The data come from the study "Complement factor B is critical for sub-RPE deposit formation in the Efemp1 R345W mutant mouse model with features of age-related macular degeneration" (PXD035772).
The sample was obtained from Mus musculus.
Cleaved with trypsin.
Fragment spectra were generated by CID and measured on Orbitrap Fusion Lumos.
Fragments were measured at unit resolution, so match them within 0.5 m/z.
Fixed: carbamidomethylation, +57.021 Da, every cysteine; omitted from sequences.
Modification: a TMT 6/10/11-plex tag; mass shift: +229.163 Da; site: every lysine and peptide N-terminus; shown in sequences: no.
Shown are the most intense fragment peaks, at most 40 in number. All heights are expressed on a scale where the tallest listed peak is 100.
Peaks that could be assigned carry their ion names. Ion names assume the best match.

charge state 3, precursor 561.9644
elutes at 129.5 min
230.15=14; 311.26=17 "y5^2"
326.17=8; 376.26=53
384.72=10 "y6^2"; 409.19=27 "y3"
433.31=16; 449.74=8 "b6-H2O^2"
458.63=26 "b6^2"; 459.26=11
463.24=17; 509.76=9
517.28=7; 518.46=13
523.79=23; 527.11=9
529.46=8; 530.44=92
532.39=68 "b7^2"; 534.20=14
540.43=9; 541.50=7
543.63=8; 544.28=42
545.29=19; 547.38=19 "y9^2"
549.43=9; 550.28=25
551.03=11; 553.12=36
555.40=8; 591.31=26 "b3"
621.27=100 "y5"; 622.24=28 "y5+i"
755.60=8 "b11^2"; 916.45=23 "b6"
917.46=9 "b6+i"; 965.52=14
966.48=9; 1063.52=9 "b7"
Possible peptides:
1. LFTPNNFPDPHR 99%
Modifications: only the fixed ones | Taxon: Mus musculus | Specificity: one end was not made by the enzyme | Order not shown by the fragments: L1-T3, P4-N6, P8-D9, P10-H11